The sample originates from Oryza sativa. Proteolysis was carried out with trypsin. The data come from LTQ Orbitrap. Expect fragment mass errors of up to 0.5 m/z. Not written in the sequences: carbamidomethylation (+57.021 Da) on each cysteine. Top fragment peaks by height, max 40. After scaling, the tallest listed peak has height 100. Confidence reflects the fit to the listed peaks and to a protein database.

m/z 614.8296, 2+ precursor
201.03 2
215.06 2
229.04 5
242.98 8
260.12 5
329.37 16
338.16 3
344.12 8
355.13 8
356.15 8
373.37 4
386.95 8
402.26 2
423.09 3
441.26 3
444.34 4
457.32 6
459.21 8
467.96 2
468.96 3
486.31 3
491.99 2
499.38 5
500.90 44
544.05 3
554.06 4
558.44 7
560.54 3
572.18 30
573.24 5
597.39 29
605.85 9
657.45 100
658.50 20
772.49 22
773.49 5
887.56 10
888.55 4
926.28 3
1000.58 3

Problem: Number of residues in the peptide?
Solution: 11 residues.

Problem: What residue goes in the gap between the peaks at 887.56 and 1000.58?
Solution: gap=113.02; residue=leucine or isoleucine (L/I); residue mass=113.08

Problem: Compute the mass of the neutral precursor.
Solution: Evaluating 2 × (m/z − 1.00728) gives 1227.645 Da.

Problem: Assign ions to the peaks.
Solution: 402.26 (y3 +VKR) | 560.54 (y5 +SA) | 657.45 (y6 +P) | 329.37 (y6^2) | 772.49 (y7 +D) | 386.95 (y7^2) | 887.56 (y8 +D) | 444.34 (y8^2) | 1000.58 (y9 +L) | 500.90 (y9^2) | 558.44 (y10^2 +D) | 229.04 (b2 +LD) | 457.32 (b4 +LD) | 572.18 (b5 +D) | 201.03 (a2) | 605.85 (parent-H2O^2) | 573.24 (b5 iso1) | 658.50 (y6 iso1) | 773.49 (y7 iso1) | 888.55 (y8 iso1)

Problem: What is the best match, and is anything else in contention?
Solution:
  LDLDDPSAVKR (confidence 99%)